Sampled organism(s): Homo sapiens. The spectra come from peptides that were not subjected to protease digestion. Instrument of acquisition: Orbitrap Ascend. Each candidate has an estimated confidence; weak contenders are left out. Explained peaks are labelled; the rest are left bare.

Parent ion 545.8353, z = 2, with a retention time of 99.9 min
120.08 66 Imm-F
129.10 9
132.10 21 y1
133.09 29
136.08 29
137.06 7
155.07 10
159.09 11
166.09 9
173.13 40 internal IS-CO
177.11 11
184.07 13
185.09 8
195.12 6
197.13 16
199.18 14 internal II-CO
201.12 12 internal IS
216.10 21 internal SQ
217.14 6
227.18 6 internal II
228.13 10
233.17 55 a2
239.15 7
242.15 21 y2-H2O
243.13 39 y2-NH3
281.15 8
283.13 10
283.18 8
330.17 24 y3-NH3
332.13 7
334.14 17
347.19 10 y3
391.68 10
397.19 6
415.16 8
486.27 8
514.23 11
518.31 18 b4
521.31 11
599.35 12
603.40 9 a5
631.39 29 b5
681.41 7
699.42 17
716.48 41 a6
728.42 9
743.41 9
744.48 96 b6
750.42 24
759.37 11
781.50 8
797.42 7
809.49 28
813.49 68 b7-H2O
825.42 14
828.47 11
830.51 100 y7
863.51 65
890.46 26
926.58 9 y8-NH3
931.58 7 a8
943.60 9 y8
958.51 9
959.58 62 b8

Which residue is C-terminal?
Leucine or isoleucine, written L/I.

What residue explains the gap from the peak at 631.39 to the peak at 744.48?
Observed difference: 113.09. Matching residue: leucine or isoleucine (L/I). Residue mass: 113.08.

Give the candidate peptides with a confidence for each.
FLTRIISQL - firm, 99%

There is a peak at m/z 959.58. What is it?
m/z 959.58 is due to b8, that is, the first 8 residues (FLTRIISQ), charge 1+.

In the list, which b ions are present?
b4, b5, b6 and b8.